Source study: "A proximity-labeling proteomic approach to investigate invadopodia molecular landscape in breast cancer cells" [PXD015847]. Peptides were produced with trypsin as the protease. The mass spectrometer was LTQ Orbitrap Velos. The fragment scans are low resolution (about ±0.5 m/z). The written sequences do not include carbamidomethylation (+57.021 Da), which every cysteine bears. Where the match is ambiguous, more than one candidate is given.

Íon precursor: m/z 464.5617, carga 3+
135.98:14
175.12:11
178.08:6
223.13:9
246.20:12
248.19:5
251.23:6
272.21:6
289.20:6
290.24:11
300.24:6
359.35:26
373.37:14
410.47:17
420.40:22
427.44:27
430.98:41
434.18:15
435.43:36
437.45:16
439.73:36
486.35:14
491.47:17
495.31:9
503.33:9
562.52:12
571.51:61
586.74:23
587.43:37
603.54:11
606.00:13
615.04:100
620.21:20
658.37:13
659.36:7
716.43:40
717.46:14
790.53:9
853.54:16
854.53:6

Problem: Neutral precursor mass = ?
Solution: The expression (m/z − 1.00728) × 3 evaluates to 1390.663 Da.

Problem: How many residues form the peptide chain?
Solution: Residue count: 11.

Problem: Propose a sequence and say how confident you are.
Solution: YSCKHEEVIAR
Confidence in the match: 0.99

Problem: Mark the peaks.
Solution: y1 +R at 175.12, y2 +A at 246.20, y3 +I at 359.35, y5 +EV at 587.43, y6 +E at 716.43, y7 +H at 853.54, y7++ at 427.44, y8++ +K at 491.47, y9++ +C at 571.51, y10++ +S at 615.04, y10+++ at 410.47, b2 +YS at 251.23, y9-H2O++ at 562.52, y10-H2O++ at 606.00, b5-H2O at 658.37, a2 at 223.13, y6 isotope at 717.46, y7 isotope at 854.53

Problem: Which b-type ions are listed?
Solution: b2.

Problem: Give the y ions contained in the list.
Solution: y1, y2, y3, y5, y6, y7, y8, y9 and y10.

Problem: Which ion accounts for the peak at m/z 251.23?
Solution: The signal at m/z 251.23 corresponds to b2, namely the first 2 residues (YS), charge 1+.